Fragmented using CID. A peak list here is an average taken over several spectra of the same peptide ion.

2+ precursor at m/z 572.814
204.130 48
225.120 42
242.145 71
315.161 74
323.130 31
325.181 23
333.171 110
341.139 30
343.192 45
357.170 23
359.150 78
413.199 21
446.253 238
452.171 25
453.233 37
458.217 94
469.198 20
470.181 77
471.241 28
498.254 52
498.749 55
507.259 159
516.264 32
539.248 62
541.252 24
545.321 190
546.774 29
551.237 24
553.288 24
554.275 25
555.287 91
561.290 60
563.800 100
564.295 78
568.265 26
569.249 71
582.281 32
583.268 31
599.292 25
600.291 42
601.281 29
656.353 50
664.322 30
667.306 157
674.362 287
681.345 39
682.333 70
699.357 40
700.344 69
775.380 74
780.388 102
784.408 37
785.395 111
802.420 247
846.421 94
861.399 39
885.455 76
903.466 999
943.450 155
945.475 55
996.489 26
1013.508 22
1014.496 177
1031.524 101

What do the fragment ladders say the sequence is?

Neutral mass 1143.613 Da (precursor m/z 572.814, 2+).

y series, C-terminal end first, starting from the mass of water plus a proton (19.018):
y2 204.130: +185.112 = a gap that could be G + K
y3 333.171: +129.041 = E
y4 446.253: +113.082 = L/I
y5 545.321: +99.068 = V
y6 674.362: +129.041 = E
y7 802.420: +128.058 = Q
y8 903.466: +101.046 = T
y9 1031.524: +128.058 = Q
The whole peptide (MH+) lies 113.10 above the last y ion, matching L/I

b series read N-terminus first; origin at a proton (1.007):
b2 242.145: +241.138 = a gap that could be L/I + Q
b3 343.192: +101.047 = T
b5 600.291: +257.099 = a gap that could be A + W, or E + Q
b6 699.357: +99.066 = V

Together the steps give LQTQEVLE<185.112>, with each open stretch written as its mass. Read L as L or I.

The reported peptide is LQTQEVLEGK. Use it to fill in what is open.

Gap 185.112 -> GK (185.116)
Total: 1143.614 Da calculated, 1143.613 Da from the precursor.

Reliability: 0.99
Marked peaks:
- 204.130: y2+
- 225.120: b2-NH3+
- 242.145: b2+
- 315.161: y3-H2O+
- 325.181: b3-H2O+
- 333.171: y3+
- 341.139: internal-TQE-H2O
- 343.192: b3+
- 357.170: internal-QEV
- 359.150: internal-TQE
- 446.253: y4+
- 453.233: b4-H2O+
- 458.217: internal-TQEV
- 471.241: internal-EVLE
- 507.259: y9-H2O++
- 516.264: y9++
- 545.321: y5+
- 563.800: prec-H2O++
- 564.295: prec-NH3++
- 582.281: b5-H2O+
- 583.268: b5-NH3+
- 600.291: b5+
- 656.353: y6-H2O+
- 674.362: y6+
- 681.345: b6-H2O+
- 682.333: b6-NH3+
- 699.357: b6+
- 784.408: y7-H2O+
- 785.395: y7-NH3+
- 802.420: y7+
- 885.455: y8-H2O+
- 903.466: y8+
- 1013.508: y9-H2O+
- 1014.496: y9-NH3+
- 1031.524: y9+